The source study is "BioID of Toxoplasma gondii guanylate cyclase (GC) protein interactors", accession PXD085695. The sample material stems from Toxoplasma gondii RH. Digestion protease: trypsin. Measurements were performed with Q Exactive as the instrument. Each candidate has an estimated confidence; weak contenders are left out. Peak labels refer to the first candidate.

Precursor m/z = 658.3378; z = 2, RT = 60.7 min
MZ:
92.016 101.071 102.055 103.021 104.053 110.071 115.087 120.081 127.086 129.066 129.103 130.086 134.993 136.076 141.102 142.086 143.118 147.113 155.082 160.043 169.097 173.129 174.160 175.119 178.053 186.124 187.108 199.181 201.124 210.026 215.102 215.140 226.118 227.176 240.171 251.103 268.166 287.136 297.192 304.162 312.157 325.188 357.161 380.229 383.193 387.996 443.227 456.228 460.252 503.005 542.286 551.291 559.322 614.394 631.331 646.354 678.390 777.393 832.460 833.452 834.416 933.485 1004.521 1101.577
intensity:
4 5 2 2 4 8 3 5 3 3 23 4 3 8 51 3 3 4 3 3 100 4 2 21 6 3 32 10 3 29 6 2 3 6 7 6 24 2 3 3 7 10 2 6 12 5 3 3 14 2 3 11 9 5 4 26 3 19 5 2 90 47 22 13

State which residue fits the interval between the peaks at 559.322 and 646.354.
Difference 87.032, in line with serine (S) (residue mass 87.032).

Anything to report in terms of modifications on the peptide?
The answer is no.

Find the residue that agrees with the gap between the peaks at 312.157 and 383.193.
With a residue mass of 71.037, alanine (A) matches the gap of 71.036.

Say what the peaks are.
- y1, 175.119
- y2, 304.162
- y4, 460.252
- y5, 559.322
- y6, 646.354
- y7, 777.393
- y8, 834.416
- y9, 933.485
- y10, 1004.521
- y11, 1101.577
- y11^2, 551.291
- b2, 215.102
- b3, 312.157
- b4, 383.193
- y2-17, 287.136
- y4-17, 443.227
- a2, 187.108
- internal PA-28, 141.102
- internal PA, 169.097
- internal VPA, 268.166
- internal PAVG, 325.188
- internal PAVGM, 456.228
- E immonium, 102.055
- M immonium, 104.053

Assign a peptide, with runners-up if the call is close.
DVPAVGMSVGVER (very high, 99%)

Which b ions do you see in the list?
b2, b3 and b4.

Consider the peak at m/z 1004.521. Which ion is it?
The ion observed at m/z 1004.521 is y10. It represents the last 10 residues (AVGMSVGVER), charge 1+.

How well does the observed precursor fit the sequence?
Expected m/z 658.3374; deviation +0.7 ppm.

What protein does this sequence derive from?
Histidine--tRNA ligase, cytoplasmic (TGVEG_280600, V4ZDJ3), residues 1058 to 1070; it is shared, with other genes numbering 1.